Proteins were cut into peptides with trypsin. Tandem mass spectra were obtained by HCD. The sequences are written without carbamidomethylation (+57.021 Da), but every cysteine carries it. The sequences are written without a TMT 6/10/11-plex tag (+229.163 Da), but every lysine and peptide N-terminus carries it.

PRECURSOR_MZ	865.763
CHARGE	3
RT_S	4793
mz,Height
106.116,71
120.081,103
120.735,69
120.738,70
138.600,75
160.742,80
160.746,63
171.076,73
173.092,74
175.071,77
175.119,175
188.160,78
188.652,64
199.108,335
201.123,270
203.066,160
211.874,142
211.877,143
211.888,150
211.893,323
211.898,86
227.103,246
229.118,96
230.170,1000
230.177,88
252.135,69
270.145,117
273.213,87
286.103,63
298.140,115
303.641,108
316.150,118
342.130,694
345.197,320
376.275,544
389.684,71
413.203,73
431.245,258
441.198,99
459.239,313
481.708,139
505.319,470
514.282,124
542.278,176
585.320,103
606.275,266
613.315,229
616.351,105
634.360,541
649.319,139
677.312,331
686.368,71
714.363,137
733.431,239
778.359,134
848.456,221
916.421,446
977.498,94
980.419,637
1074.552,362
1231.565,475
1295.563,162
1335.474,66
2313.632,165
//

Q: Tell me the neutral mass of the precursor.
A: The neutral mass is 2594.267 Da, from (m/z − 1.00728) × 3.

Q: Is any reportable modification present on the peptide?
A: Yes. Reportable: oxidation on M3.

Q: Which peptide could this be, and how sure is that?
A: DNM[+15.9949]ATSDLSDILPEDVEEK
Confidence: 0.99
Other possibilities: none close

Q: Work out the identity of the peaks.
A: 230.170 whole tag | 342.130 internal PED | 980.419 b7 | 376.275 y1 | 634.360 y3 | 1231.565 b10-CH4SO | 505.319 y2 | 916.421 b7-CH4SO | 1074.552 y7 | 677.312 b4 | 345.197 b1 | 459.239 b2 | 606.275 b3 | 431.245 a2 | 733.431 y4 | 613.315 b4-CH4SO | 848.456 y5 | 542.278 b3-CH4SO | 1295.563 b10 | 649.319 a4 | 714.363 b5-CH4SO | 778.359 b5 | 316.150 internal SDL | 298.140 internal SDL-H2O | 616.351 y3-H2O | 585.320 y8-H2O(2+) | 441.198 internal PEDV | 977.498 y6

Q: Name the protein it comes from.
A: Nucleolar protein 58 (nop5, Q9VM69), residues 216 to 234 (shared; other genes: 1).

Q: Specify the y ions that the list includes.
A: y1, y2, y3, y4, y5, y6 and y7.

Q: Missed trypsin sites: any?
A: Zero.

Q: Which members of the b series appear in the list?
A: b1, b2, b3, b4, b5, b7 and b10.